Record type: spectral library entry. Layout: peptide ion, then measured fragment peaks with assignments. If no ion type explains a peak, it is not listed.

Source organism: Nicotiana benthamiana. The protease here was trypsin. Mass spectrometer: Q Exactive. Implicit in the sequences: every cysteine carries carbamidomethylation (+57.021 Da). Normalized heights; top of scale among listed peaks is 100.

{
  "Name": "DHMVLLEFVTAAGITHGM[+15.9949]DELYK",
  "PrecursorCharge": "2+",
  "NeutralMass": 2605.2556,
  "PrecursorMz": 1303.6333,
  "moz": [110.071, 120.081, 129.102, 147.113, 201.123, 253.093, 384.133, 455.207, 465.191, 483.201, 568.288, 596.286, 681.374, 709.369, 807.385, 838.411, 871.382, 944.442, 985.480, 1008.443, 1084.546, 1109.480, 1167.578, 1238.620, 1279.600, 1350.628, 1421.657, 1458.719, 1522.733, 1621.778, 1768.835],
  "I": [19, 20, 14, 8, 8, 72, 100, 8, 8, 96, 8, 66, 8, 39, 9, 44, 13, 8, 31, 7, 22, 10, 8, 10, 14, 15, 9, 15, 14, 8, 8],
  "annotation": ["H immonium", "F immonium", "y1-H2O", "y1", "internal-VT", "b2", "b3", "a4", "b4-H2O", "b4", "a5", "b5", "a6", "b6", "y7-CH4SO", "b7", "y7", "y8-CH4SO", "b8", "y8", "b9", "y9", "b10-H2O", "b11-H2O", "y11", "y12", "y13", "y14-CH4SO", "y14", "y15", "y16"]
}
ID confidence: very strong

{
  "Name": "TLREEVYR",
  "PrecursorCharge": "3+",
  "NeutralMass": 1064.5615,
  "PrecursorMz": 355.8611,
  "moz": [102.055, 112.087, 136.076, 157.108, 158.092, 175.119, 187.144, 321.155, 338.182, 371.240, 415.192, 417.215, 417.710, 426.221, 437.251, 473.758, 474.254, 482.764, 500.282, 514.261, 528.276, 566.293, 601.329, 629.324, 677.326, 695.334],
  "I": [9, 11, 49, 5, 15, 54, 51, 13, 44, 6, 6, 7, 15, 64, 21, 16, 11, 100, 8, 5, 11, 7, 8, 13, 6, 13],
  "annotation": ["E immonium", "R-NH3 immonium", "Y immonium", "y1-H2O", "y1-NH3", "y1", "a2", "y2-NH3", "y2", "b3", "internal-REE", "y6-H2O++", "y6-NH3++", "y6++", "y3", "y7-H2O++", "y7-NH3++", "y7++", "b4", "internal-REEV", "internal-LREE", "y4", "a5", "b5", "y5-H2O", "y5"]
}
ID confidence: very strong